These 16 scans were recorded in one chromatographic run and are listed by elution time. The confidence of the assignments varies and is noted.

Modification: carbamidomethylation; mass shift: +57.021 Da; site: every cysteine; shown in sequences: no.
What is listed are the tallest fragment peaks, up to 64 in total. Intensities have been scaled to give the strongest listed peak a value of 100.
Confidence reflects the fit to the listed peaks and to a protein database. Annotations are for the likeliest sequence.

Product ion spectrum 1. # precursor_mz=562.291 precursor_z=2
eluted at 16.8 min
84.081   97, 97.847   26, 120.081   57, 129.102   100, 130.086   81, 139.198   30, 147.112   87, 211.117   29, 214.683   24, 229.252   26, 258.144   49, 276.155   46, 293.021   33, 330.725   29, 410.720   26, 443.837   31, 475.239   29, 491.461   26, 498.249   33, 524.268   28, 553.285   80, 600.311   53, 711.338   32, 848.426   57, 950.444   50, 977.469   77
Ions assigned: y1 +K at 147.112, y2 +E at 276.155, y4 +TF at 524.268, b5 at 600.311, b7 +TF at 848.426, b8 +E at 977.469, y1-18 at 129.102, y1-17 at 130.086, y2-18 at 258.144, b2-17 at 211.117, precursor-18^2 at 553.285, imm(K-17) at 84.081, imm(F) at 120.081
What it could be:
1. ARDEKTFEK: 90%
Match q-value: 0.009
From protein: Mitochondrial SSU ribosomal protein (ECC02_002768, A0A7J6YC73)
Position in protein: 61-69
Protein's organism: Trypanosoma cruzi

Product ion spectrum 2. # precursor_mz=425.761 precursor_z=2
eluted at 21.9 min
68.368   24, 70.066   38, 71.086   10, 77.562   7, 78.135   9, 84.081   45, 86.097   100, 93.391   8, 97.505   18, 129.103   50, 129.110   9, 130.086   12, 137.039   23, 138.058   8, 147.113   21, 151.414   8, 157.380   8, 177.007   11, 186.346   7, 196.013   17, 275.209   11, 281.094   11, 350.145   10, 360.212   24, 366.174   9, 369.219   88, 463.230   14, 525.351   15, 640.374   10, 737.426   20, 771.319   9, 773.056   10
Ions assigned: y1 +K at 147.113, y2 +K at 275.209, y4 +HL at 525.351, y5 +D at 640.374, y6 +P at 737.426, y6^2 at 369.219, b4 at 463.230, y1-18 at 129.103, y1-17 at 130.086, y6-18^2 at 360.212, int. PDH at 350.145, int. DHL at 366.174, imm(P) at 70.066, imm(K-17) at 84.081, imm(L/I) at 86.097
What it could be:
1. LPDHLKK: 99%
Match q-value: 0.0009

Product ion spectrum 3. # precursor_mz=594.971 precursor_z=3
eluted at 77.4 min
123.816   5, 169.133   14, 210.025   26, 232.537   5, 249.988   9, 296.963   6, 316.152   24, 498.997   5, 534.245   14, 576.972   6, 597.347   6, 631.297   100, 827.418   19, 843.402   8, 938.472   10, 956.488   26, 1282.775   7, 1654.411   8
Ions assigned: y4 at 534.245, y5 +P at 631.297, y5^2 at 316.152, y7 +PV at 827.418, b8 at 843.402, b9 +L at 956.488, b9-18 at 938.472
What it could be:
1. VGYTHPSTLPVPCAQR: 90%
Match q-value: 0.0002

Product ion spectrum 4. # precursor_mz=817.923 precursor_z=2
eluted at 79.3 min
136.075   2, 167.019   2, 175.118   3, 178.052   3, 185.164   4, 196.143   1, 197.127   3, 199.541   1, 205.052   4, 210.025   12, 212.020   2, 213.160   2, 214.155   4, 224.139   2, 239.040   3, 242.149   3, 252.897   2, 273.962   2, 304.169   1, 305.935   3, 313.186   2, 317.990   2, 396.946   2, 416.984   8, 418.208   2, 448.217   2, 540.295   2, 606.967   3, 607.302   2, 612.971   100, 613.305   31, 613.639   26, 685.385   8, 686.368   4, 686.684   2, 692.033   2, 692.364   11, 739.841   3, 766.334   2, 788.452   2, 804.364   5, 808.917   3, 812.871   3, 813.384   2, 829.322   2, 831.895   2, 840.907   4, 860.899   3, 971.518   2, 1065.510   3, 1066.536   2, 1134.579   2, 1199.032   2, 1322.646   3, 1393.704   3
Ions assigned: y6 at 685.385, y9 +NAT at 971.518, y10 +Y at 1134.579, y12 +TS at 1322.646, y13 +A at 1393.704, b2 +QL at 242.149, b3 +A at 313.186, b2-18 at 224.139, a2 at 214.155, precursor-18^2 at 808.917, imm(Y) at 136.075
What it could be:
1. QLATSYNATPELAQK: 90%
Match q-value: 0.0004

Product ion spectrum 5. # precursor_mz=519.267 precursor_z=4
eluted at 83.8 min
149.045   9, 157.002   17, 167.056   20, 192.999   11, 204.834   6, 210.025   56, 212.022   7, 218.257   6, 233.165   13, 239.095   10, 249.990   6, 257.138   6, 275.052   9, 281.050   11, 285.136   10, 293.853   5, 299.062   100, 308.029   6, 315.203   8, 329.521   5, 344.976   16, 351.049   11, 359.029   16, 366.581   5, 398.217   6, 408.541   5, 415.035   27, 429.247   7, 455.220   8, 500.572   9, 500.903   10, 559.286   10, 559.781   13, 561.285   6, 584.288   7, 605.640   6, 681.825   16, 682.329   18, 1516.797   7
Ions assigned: y3 +PAK at 315.203, y4 +N at 429.247, b3 +LFH at 398.217, b9^2 at 584.288, y10-17^2 at 559.286, a2 at 233.165
What it could be:
1. LFHPCRENIPLHMNPAK: 90%
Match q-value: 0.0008

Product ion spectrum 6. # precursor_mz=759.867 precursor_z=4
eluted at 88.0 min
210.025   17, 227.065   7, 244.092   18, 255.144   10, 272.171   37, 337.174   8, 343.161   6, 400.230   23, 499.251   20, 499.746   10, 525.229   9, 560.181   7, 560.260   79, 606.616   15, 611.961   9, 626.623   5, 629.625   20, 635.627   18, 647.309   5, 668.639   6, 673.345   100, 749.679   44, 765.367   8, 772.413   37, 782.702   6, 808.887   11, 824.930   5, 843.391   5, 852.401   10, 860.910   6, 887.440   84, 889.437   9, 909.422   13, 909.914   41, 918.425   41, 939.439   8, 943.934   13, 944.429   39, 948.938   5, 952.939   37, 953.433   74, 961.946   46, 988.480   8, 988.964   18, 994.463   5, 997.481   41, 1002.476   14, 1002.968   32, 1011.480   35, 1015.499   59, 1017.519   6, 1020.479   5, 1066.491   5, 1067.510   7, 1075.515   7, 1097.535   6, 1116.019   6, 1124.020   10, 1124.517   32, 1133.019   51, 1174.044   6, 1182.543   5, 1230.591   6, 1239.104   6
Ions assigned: y2 +PR at 272.171, y3 +Q at 400.230, y4 +C at 560.260, y5 +L at 673.345, y5^2 at 337.174, y6 +V at 772.413, y7 +D at 887.440, y8 +Q at 1015.499, b16^2 at 860.910, b17^2 +D at 918.425, b18^2 +S at 961.946, b19^2 +V at 1011.480, b20^2 +Q at 1075.515, b21^2 +D at 1133.019, b23^2 +VL at 1239.104, y2-17 at 255.144, y8-18 at 997.481, y8-18^2 at 499.251, y9-17 at 1097.535, b5-18 at 525.229, b14-17^2 at 765.367, b15-17^2 at 808.887, b16-17^2 at 852.401, b17-18^2 at 909.422, b17-17^2 at 909.914, b18-18^2 at 952.939, b18-17^2 at 953.433, b19-18^2 at 1002.476, b19-17^2 at 1002.968, b21-18^2 at 1124.020, b21-17^2 at 1124.517, b22-17^2 at 1174.044, b23-17^2 at 1230.591, int. QD at 244.092, int. VQD at 343.161
What it could be:
1. QPTTDTRRPGVYSSSSDSVQDVLCQPR: 90%
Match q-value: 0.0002
From protein: Uncharacterized protein (C3747_26g241, A0A2V2X530)
Position in protein: 63-89
Protein's organism: Trypanosoma cruzi

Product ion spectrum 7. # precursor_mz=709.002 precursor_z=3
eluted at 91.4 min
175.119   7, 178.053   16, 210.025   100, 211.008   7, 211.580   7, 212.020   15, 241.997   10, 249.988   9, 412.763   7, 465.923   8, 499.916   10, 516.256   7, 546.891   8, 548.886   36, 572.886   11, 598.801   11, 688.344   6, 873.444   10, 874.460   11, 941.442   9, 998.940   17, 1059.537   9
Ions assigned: y1 +R at 175.119, y6 at 688.344, y9 +WGK at 1059.537, y10^2 +H at 598.801, y15^2 at 941.442
What it could be:
1. KDYIDYMHWGKEQGQAR: 90%
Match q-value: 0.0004

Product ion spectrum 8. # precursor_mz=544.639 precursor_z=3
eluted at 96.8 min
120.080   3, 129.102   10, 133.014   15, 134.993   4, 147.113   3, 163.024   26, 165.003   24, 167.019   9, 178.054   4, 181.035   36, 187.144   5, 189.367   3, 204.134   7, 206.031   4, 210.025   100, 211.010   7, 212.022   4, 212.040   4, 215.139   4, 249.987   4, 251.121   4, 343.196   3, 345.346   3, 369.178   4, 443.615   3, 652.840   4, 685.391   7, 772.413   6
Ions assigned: y1 +K at 147.113, y2 +G at 204.134, y7 at 685.391, y7^2 at 343.196, y8 +S at 772.413, y12^2 at 652.840, b2 +IT at 215.139, y1-18 at 129.102, a2 at 187.144, imm(F) at 120.080
What it could be:
1. ITIKEFQSPEAAIGK: 90%
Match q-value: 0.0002

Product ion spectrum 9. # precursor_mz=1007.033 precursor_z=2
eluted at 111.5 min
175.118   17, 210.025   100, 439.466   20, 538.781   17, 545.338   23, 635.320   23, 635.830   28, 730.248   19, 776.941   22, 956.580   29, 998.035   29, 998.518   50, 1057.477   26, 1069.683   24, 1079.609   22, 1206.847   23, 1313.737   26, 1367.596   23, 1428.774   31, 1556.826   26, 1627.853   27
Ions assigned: y1 +R at 175.118, y4 +IKE at 545.338, y8 at 956.580, y9 +I at 1069.683, y11 +DE at 1313.737, y12 +D at 1428.774, y13 +Q at 1556.826, y14 +A at 1627.853, b10 at 1057.477, precursor-18^2 at 998.035, precursor-17^2 at 998.518
What it could be:
1. KGEAAQDDEILANIIKER: 90%
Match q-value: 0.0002

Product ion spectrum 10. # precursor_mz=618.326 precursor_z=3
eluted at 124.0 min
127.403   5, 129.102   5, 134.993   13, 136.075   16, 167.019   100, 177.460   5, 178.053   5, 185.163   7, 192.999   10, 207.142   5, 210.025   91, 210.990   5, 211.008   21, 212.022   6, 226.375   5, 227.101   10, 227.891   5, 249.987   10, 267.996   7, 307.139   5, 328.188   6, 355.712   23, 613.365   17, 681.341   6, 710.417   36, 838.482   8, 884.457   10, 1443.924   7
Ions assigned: y5 at 613.365, y6 +P at 710.417, y6^2 at 355.712, y7 +Q at 838.482, b8 at 884.457, imm(Y) at 136.075
What it could be:
1. APEPVVQYMQPPEVLR: 90%
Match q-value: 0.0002

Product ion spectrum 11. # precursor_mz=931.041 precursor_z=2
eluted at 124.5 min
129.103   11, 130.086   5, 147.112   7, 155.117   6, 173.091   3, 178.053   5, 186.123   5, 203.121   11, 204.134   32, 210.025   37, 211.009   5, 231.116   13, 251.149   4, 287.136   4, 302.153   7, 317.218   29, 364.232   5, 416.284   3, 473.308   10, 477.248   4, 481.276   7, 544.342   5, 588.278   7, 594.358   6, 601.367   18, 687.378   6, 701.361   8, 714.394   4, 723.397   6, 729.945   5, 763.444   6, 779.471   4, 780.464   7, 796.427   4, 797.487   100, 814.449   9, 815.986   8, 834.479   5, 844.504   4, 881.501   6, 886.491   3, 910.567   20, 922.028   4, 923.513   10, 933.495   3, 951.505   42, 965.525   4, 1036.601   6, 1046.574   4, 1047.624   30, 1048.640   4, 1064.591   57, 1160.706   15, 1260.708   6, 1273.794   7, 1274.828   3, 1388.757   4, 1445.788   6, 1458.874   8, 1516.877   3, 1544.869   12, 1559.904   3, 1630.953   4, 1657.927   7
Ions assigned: y1 +K at 147.112, y2 +G at 204.134, y3 +L at 317.218, y4 +V at 416.284, y5 +G at 473.308, y6 +A at 544.342, y7 +G at 601.367, y9 +PV at 797.487, y10 +I at 910.567, y11 +H at 1047.624, y12 +L at 1160.706, y13 +L at 1273.794, y15 +GQ at 1458.874, y15^2 at 729.945, y16 +T at 1559.904, y16^2 at 780.464, y17 +A at 1630.953, y17^2 at 815.986, y18^2 +M at 881.501, b2 +VM at 231.116, b3 +A at 302.153, b6 +TGQ at 588.278, b7 +L at 701.361, b8 +L at 814.449, b9 +H at 951.505, b10 +I at 1064.591, b12 +PV at 1260.708, b14 +GA at 1388.757, b15 +G at 1445.788, b15^2 at 723.397, b16 +V at 1544.869, b17 +L at 1657.927, y1-18 at 129.103, y1-17 at 130.086, y2-18 at 186.123, b8-18 at 796.427, b9-18 at 933.495, b10-18 at 1046.574, b15-18^2 at 714.394, a2 at 203.121, a9 at 923.513, precursor-18^2 at 922.028, int. AT at 173.091, int. LH at 251.149, int. TGQ at 287.136, int. LLH at 364.232, int. PVGAGV at 481.276
What it could be:
1. VMATGQLLHIPVGAGVLGK: 99%
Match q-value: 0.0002

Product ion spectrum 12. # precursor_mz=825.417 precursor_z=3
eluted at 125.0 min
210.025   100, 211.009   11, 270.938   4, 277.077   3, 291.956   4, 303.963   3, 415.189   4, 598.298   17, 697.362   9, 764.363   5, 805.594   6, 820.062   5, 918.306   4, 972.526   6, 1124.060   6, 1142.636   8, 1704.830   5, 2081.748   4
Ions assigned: y4 at 598.298, y5 +V at 697.362, y7 +FK at 972.526, y9 +GL at 1142.636, b6 at 764.363
What it could be:
1. KVTCFQYNQYGLFKVPYYR: 90%
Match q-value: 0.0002

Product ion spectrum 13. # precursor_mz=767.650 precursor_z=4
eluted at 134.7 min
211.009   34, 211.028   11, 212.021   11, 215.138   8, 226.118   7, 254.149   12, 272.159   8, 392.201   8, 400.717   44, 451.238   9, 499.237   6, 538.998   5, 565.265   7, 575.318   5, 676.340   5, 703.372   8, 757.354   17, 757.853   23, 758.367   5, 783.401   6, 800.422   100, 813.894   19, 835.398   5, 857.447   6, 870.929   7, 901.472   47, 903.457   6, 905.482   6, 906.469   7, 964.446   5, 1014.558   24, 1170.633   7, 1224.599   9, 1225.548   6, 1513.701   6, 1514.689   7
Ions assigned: y5 at 575.318, y6 +Q at 703.372, y7 +P at 800.422, y7^2 at 400.717, y8 +T at 901.472, y8^2 at 451.238, y9 +I at 1014.558, y11 +GV at 1170.633, b3 +ISA at 272.159, b8 at 835.398, b14 at 1513.701, b14^2 at 757.354, b15^2 +L at 813.894, y7-17 at 783.401, y7-17^2 at 392.201, y18-18^2 at 905.482, b3-18 at 254.149, int. IT at 215.138, int. PQ at 226.118, b14^2 isotope at 757.853
What it could be:
1. ISAMGDLFNKYSGELIASGVITPQQQTAK: 90%
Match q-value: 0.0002

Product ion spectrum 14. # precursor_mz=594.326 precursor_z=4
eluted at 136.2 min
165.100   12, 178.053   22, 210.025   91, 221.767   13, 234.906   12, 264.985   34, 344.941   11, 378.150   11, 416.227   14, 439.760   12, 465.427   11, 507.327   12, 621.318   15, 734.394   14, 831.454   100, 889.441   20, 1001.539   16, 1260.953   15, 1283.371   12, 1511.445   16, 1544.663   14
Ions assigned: y6 at 621.318, y7 +L at 734.394, y8 +P at 831.454, y8^2 at 416.227
What it could be:
1. GLGDAFDRLLLLCVPLGKDSSK: 60%

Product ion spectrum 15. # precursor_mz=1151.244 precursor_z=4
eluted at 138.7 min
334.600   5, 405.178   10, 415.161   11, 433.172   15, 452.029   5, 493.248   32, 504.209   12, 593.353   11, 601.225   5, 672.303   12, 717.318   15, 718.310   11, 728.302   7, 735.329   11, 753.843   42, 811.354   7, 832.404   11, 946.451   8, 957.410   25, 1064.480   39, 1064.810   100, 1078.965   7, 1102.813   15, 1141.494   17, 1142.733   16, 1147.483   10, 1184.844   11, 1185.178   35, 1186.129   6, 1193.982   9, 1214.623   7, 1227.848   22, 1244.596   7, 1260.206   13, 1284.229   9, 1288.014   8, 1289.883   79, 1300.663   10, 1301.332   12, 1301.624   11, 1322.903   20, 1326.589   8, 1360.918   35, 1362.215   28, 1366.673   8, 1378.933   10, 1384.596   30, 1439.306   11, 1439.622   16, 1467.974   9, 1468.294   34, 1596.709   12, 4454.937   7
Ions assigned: y4 at 593.353, y7^2 +NYD at 493.248, y10^2 +WGD at 672.303, y11^2 +Y at 753.843, y12^2 +D at 811.354, y14^2 +YE at 957.410, y16^2 +QD at 1078.965, y18^2 +TE at 1193.982, y24^3 at 1064.480, y25^3 +D at 1102.813, y27^3 +MD at 1184.844, y28^3 +E at 1227.848, y29^3 +W at 1289.883, y30^3 +V at 1322.903, y31^3 +N at 1360.918, y32^3 +A at 1384.596, y34^3 +SY at 1467.974, b7 at 735.329, y10-17 at 1326.589, y35-18 at 4454.937, b4-18 at 433.172, b5-18 at 504.209, b7-18 at 717.318, b7-17 at 718.310, y24^3 isotope at 1064.810, y27^3 isotope at 1185.178
What it could be:
1. EASYANVWEMDDPYRFLQTEQDYEDYWGDNYDVYRR: 90%
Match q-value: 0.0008

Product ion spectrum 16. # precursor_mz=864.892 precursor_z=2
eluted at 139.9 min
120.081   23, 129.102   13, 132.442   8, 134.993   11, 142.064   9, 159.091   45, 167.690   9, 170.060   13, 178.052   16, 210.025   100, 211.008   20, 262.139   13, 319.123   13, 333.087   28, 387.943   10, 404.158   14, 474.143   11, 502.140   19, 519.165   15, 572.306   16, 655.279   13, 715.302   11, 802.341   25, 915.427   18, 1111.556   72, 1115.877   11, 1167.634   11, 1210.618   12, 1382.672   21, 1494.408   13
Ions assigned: y2 +DK at 262.139, y5 +DFM at 655.279, y6 +F at 802.341, y7 +I at 915.427, y9 +PV at 1111.556, y10 +V at 1210.618, y12 +GD at 1382.672, b4 at 519.165, y1-18 at 129.102, a2 at 319.123, int. CGD at 333.087, int. PVIFD at 572.306, imm(F) at 120.081, imm(W) at 159.091
What it could be:
1. WCGDVPVIFDFMDK: 99%
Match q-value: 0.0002

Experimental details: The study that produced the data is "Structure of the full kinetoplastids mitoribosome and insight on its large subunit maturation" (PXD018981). The study's record names Leishmania tarentolae and Trypanosoma cruzi cruzi. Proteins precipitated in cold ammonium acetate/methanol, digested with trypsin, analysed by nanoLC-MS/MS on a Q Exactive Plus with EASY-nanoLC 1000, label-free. The protease here was trypsin.